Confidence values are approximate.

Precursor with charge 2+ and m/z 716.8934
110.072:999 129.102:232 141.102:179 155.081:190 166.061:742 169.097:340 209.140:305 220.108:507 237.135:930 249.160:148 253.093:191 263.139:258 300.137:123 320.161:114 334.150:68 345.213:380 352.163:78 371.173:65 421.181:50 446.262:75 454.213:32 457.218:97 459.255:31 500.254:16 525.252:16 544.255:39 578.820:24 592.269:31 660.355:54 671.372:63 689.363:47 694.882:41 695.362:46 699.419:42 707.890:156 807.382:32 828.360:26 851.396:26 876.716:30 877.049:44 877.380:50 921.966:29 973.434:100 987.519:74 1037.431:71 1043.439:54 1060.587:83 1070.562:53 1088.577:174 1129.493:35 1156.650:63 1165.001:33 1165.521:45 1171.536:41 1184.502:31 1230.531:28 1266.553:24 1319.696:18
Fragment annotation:
345.213 → y3 +PTK
446.262 → y4 +T
671.372 → y6 +PQ
578.820 → y10 2+
1319.696 → y11 +Y
660.355 → y11 2+
987.519 → b8
1088.577 → b9 +T
129.102 → y1-H2O
459.255 → b4-H2O
1070.562 → b9-H2O
249.160 → a2
1060.587 → a9
707.890 → prec-H2O 2+
Candidates, best first:
1. IYSLREPQTPTK: 90%
Modified residues: none; Molecular formula: C64H105N17O20; Precursor error: +0.0 ppm; Share of listed intensity explained: 20%; Backbone bonds with an ion: 5 of 11; Neutral mass: 1431.772 Da; Stretches of unproven order: S3-E6, P7-Q8, P10-K12

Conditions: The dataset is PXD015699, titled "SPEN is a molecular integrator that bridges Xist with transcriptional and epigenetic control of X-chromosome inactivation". Sample: Mus musculus. Recorded for this sample: material: nuclear extract; extract: GFP-trap immunoprecipitate. Cleaved with trypsin. Fragmentation was carried out by HCD, with Q Exactive HF-X as the instrument.